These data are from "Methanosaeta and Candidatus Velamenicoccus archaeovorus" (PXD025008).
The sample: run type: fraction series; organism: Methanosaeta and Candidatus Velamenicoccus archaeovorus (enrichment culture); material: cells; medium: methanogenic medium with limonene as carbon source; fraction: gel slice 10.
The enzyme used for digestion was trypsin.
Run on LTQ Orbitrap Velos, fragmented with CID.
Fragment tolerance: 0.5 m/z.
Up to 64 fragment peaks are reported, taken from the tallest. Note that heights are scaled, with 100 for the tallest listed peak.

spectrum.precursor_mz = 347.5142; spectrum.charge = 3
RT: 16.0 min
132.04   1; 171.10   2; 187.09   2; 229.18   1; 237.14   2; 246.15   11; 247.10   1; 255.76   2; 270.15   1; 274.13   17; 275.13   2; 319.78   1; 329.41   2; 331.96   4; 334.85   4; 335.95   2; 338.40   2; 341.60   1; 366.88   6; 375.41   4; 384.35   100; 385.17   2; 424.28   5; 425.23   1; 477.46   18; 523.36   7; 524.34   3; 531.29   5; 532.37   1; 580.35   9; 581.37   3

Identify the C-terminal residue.
K, that is, lysine.

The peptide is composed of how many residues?
9 residues in total.

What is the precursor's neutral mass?
By the relation M = (m/z − 1.00728) × 3, M is 1039.521 Da.

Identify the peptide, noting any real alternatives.
SWVHGVNNK
Reliability: high, 99%

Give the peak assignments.
384.35: y7++
477.46: y8++
274.13: b2
246.15: a2
531.29: y5
334.85: y6++
532.37: y5 isotope

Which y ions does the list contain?
y5, y6, y7 and y8.

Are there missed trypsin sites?
Zero.